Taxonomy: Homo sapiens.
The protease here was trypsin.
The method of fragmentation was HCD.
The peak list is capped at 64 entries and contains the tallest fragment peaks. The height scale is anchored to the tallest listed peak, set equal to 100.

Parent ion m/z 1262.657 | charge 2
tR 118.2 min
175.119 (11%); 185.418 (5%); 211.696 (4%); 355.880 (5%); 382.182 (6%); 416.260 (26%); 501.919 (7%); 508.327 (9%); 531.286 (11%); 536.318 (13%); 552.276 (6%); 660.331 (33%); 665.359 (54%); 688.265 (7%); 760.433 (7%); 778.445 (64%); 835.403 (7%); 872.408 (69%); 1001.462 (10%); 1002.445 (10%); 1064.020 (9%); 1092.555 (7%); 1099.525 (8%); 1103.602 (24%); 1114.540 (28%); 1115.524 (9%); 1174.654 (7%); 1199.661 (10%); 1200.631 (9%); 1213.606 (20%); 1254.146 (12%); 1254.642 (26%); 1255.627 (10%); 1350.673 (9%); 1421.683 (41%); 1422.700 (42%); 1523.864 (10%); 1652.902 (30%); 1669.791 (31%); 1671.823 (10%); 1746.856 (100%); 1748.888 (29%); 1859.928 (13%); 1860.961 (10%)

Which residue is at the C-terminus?
Arginine, written R.

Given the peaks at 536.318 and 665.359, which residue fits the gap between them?
The difference is 129.041, which corresponds to glutamate (E), residue mass 129.043.

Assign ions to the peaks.
1746.86	y15
872.41	y7
778.45	b7
665.36	b6
1421.68	y12
660.33	y5
1652.90	b15
1114.54	y9
1254.64	precursor-NH3²⁺ iso1
416.26	y3
1103.60	b10
1213.61	y10
1859.93	y16
536.32	b5
1254.15	precursor-NH3²⁺
175.12	y1
531.29	y4
1001.46	y8
1523.86	b14
1350.67	y11
508.33	a5
1174.65	b11
760.43	b7-H2O

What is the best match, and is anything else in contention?
LLTAHELPLDAHVLEPDEDLQR
How sure: near certain, 99%
Next best: none

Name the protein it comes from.
Splicing factor Cactin (CACTIN, Q8WUQ7), residues 563 to 584.

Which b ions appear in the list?
b5, b6, b7, b10, b11, b14 and b15.

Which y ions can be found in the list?
y1, y3, y4, y5, y7, y8, y9, y10, y11, y12, y15 and y16.